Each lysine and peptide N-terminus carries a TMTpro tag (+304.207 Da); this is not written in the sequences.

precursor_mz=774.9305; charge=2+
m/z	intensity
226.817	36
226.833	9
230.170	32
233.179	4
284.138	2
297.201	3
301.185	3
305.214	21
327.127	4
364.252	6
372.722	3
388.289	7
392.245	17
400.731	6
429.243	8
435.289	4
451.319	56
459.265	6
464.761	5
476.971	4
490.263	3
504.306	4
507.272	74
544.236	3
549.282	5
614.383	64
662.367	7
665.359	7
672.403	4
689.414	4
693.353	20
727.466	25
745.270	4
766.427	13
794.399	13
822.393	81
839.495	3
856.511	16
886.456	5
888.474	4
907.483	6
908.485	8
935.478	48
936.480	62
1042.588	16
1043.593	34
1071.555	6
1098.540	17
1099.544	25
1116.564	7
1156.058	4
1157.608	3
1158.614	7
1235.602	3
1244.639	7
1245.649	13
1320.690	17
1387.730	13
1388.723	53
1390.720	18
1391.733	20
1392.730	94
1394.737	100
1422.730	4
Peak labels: 451.319 (y_1) | 614.383 (y_2) | 727.466 (y_3) | 856.511 (y_4) | 1042.588 (y_5) | 1157.608 (y_6) | 392.245 (b_1) | 507.272 (b_2) | 693.353 (b_3) | 822.393 (b_4) | 935.478 (b_5) | 1098.540 (b_6) | 364.252 (a_1) | 665.359 (a_3) | 794.399 (a_4) | 907.483 (a_5) | 544.236 (internal DWEI) | 305.214 (cleaved tag)
Putative peptide: SDWEIYK (prob. 99%)
Modifications: only the fixed ones
Calculated mass: 1547.8481 Da
Intensity explained: 42%
Cleavages seen: 6 of 6
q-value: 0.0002

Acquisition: Cleaved with trypsin. Tandem mass spectra were obtained on Orbitrap Fusion Lumos.